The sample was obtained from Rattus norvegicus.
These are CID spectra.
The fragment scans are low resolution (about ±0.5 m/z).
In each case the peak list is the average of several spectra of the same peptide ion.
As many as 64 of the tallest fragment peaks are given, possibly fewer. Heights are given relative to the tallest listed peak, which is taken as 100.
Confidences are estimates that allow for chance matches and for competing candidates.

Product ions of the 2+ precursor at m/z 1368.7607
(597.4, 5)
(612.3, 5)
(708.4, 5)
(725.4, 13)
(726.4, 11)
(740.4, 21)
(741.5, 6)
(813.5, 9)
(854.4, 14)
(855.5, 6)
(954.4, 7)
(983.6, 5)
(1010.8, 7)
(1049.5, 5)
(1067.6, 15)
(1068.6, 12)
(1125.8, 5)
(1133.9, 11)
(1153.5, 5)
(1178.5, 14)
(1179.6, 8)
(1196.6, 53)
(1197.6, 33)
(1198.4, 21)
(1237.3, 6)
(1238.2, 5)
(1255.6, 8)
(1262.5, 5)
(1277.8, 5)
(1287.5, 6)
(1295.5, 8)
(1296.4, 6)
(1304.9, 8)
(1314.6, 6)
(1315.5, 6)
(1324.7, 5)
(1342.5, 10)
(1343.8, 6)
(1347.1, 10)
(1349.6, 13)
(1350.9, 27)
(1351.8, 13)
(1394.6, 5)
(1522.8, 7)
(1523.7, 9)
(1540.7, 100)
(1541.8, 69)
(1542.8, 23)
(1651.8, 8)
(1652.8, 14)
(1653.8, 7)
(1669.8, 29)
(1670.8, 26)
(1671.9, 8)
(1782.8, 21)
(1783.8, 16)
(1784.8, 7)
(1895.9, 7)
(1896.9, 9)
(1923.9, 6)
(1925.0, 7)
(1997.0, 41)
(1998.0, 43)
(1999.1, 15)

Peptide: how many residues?
29 residues.

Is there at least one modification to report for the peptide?
The answer is no.

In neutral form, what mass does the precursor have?
First m/z − 1.00728, then × 2: 2735.507 Da.

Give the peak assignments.
813.5 y(9); 983.6 y(11); 1255.6 y(14); 1342.5 y(15); 1540.7 y(17); 1669.8 y(18); 1782.8 y(19); 1997.0 y(21); 1133.9 y(24)++; 1304.9 y(27)++; 740.4 b(8); 954.4 b(10); 1067.6 b(11); 1196.6 b(12); 1394.6 b(14); 1652.8 b(17); 1923.9 b(20); 1324.7 y(15)-H2O; 1522.8 y(17)-H2O; 1523.7 y(17)-NH3; 1651.8 y(18)-H2O; 1049.5 b(11)-H2O; 1178.5 b(12)-H2O; 597.4 a(7); 741.5 b(8) M+1; 1068.6 b(11) M+1; 1197.6 b(12) M+1; 1541.8 y(17) M+1; 1653.8 b(17) M+1; 1670.8 y(18) M+1; 1783.8 y(19) M+1; 1925.0 b(20) M+1; 1998.0 y(21) M+1

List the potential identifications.
- AGTLKPGDTIIEPTSGNTGIGLALAAAVK (secure)